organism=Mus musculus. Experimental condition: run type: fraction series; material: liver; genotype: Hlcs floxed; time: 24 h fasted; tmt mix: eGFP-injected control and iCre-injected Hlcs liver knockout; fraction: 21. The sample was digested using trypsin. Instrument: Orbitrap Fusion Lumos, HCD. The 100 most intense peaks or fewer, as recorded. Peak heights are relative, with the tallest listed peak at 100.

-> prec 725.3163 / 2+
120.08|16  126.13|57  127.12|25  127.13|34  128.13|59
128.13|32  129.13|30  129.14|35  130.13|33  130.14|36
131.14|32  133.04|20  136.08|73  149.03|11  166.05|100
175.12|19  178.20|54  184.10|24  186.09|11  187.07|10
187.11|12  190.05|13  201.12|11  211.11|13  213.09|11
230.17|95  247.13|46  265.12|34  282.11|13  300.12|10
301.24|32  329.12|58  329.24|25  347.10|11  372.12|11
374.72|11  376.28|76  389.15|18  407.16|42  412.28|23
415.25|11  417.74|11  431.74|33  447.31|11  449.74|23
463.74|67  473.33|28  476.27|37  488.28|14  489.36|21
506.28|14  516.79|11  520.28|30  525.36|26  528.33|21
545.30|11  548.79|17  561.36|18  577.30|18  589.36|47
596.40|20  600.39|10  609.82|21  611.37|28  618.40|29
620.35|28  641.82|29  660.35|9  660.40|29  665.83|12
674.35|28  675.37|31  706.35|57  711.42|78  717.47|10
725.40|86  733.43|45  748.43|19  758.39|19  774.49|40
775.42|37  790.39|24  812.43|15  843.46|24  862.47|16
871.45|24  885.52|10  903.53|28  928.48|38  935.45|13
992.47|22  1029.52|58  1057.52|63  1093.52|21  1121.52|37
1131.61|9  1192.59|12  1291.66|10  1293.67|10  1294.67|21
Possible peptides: {"(tmt)-VM(ox)IADC(cam)GEYM(ox)": "99%"}
Elemental formula: C57[13C]4H97N12[15N]O21S3
Theoretical neutral mass: 1448.6189 Da
Precursor mass error: -0.6 ppm
Intensity explained: 47%
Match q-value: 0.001
Species: Mus musculus
Stretches of unproven order: none
Fragment annotation: tag reporter (126.13), tag reporter (127.12), tag reporter (127.13), tag reporter (128.13), tag reporter (128.13), tag reporter (129.13), tag reporter (129.14), tag reporter (130.13), tag reporter (130.14), tag reporter (131.14), immonium C(cam) (133.04), immonium Y (136.08), y1 (166.05), whole tag (230.17), y2-CH4SO (265.12), a1 (301.24), y2 (329.12), b1 (329.24), int ADC(cam) (347.10), b2-CH4SO (412.28), b2 (476.27), b3-CH4SO (525.36), a3 (561.36), b3 (589.36), b4-CH4SO (596.40), b4 (660.40), b5-CH4SO (711.42), b5 (775.42), b6-CH4SO (871.45), b7-CH4SO (928.48), b6 (935.45), b7 (992.47), b8-CH4SO (1057.52), a8 (1093.52), b8 (1121.52)